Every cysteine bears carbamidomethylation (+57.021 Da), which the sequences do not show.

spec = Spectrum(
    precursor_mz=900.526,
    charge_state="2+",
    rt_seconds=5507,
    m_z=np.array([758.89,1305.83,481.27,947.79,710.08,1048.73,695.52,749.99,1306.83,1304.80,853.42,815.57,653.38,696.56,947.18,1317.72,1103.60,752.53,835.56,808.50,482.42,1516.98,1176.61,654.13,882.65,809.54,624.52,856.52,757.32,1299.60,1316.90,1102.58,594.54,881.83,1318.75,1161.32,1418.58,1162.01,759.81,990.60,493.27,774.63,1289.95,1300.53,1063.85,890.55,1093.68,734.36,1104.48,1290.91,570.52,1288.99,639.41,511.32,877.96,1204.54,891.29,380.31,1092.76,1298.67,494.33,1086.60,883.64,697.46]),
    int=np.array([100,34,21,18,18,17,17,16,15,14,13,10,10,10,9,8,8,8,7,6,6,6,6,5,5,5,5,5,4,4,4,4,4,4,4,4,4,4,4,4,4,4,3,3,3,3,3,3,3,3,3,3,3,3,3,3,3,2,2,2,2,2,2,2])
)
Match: GLLPEELTPLILETQK(+6) (99%)
Modified residues: a heavy SILAC label on K16 | Calculated mass: 1799.0387 Da | Share of listed intensity explained: 43% | Organism: Mus musculus | Observed mass: 1799.037 Da | Order taken from the database: G1-L2, P4-E6, P9-L10, E13-K16
Annotated peaks: y4 = 511.32 | y5 = 624.52 | b6 = 639.41 | b7-H2O = 734.36 | y13-H2O++ = 749.99 | b7 = 752.53 | y13++ = 758.89 | y14++ = 815.57 | b8-H2O = 835.56 | b8 = 853.42 | y8 = 947.79 | y9 = 1048.73 | b10 = 1063.85 | b11 = 1176.61 | b12 = 1289.95 | y13 = 1516.98

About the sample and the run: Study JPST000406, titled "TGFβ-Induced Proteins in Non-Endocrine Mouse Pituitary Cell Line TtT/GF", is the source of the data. Species sampled: Mus musculus. Sample details: strain: TtT/GF; material: cultured cells; silac mix: vehicle (light) and SB431542 TGFβ receptor I inhibitor (heavy); fraction: fraction 3. The sample was digested using trypsin. Tandem mass spectra were obtained on LTQ Orbitrap. Fragment masses are of low resolution, good to about 0.5 m/z.